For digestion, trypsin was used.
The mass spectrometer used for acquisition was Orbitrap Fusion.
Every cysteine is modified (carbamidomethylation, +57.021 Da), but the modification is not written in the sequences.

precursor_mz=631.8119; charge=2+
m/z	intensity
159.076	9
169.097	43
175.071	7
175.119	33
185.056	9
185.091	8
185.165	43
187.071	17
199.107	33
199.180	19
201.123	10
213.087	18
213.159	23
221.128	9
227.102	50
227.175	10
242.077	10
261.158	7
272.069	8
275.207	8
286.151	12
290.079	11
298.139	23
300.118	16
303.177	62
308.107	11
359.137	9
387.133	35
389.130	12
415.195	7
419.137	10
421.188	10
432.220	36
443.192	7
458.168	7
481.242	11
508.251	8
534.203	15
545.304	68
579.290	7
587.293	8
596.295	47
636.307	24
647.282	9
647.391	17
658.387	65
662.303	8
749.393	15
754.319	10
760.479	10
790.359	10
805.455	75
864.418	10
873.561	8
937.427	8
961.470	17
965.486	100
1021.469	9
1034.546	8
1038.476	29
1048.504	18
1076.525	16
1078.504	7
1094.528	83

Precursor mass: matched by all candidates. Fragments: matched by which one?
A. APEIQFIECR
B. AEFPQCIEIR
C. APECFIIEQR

Answer C: APECFIIEQR. Matches among the b and y ions: 6 for A, 2 for B and 12 for C.

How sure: 99%
Annotated peaks:
  965.486 y7
  1094.528 y8
  805.455 y6
  545.304 y4
  658.387 y5
  303.177 y2
  227.102 int PE
  596.295 y9++
  169.097 b2
  432.220 y3
  387.133 int PEC
  175.119 y1
  199.107 int PE-CO
  298.139 b3
  199.180 int II-CO
  1076.525 y8-H2O
  534.203 int PECF
  286.151 y2-NH3
  308.107 int CF
  290.079 int EC
  227.175 int II
  421.188 int CFI
  647.282 int PECFI
  272.069 int EC-H2O
  587.293 y9-H2O++
  415.195 y3-NH3
  261.158 int FI
  458.168 b4
Likely co-fragmented peptide: VISPDIGGGFGNK, 2+, precursor 630.83. Ions: b2 213.159, y6 579.290, y7 636.307, y8 749.393, y9 864.418, y10 961.470, y11 1048.504